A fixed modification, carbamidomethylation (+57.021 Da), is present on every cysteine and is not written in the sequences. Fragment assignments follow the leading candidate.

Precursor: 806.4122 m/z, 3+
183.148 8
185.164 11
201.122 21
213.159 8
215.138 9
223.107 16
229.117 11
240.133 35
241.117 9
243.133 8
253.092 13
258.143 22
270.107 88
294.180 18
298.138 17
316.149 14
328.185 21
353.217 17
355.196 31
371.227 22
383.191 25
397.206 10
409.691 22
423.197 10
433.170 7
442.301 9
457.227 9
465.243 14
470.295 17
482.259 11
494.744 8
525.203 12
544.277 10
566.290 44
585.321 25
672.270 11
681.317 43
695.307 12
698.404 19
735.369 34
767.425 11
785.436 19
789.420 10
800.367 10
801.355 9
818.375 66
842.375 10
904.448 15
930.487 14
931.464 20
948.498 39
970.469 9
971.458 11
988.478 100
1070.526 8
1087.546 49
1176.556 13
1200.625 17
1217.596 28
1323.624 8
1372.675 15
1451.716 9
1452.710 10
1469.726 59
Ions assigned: {"y2": 294.180, "y4": 465.243, "y5": 566.290, "y6": 681.317, "y7": 818.375, "y7^2": 409.691, "y8": 931.464, "y9": 988.478, "y9^2": 494.744, "y10": 1087.546, "y10^2": 544.277, "y11": 1200.625, "y13": 1372.675, "y14": 1469.726, "y14^2": 735.369, "b2": 258.143, "b3": 371.227, "b4": 470.295, "b5": 585.321, "b6": 698.404, "b7": 785.436, "b8": 948.498, "b11": 1217.596, "y7-H2O": 800.367, "y7-NH3": 801.355, "y8-H2O^2": 457.227, "y9-H2O": 970.469, "y9-NH3": 971.458, "y10-NH3": 1070.526, "y14-H2O": 1451.716, "y14-NH3": 1452.710, "b2-H2O": 240.133, "b2-NH3": 241.117, "b3-H2O": 353.217, "b7-H2O": 767.425, "b8-H2O": 930.487, "a4": 442.301, "internal IV-CO": 185.164, "internal IS": 201.122, "internal IV": 213.159, "internal EI-CO": 215.138, "internal DI": 229.117, "internal EI": 243.133, "internal HD": 253.092, "internal PGD": 270.107, "internal DIS-H2O": 298.138, "internal DIS": 316.149, "internal IVD": 328.185, "internal PGDI": 383.191, "internal GLHD": 423.197, "internal YPGD": 433.170, "internal PGDIV": 482.259}
Rank 1: KEIVDISYPGDIVGLHDTGNFK
How sure: confident, 99%
Formula: C109H169N27O35 | Precursor error: -5.2 ppm | Cleavages seen: 17 of 21 | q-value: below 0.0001 | Taxon: Flavobacterium johnsoniae | Stretches of unproven order: K1-E2, G10-D11, G19-N20, F21-K22

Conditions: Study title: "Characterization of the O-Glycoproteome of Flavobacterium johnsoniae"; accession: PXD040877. Taxon: Flavobacterium johnsoniae UW101. Conditions of this sample: strain: UW101; material: soluble fraction; extract: SDS-PAGE gel bands, trypsin digest. The protein sample was treated with trypsin for digestion. Acquired on Orbitrap Fusion Lumos.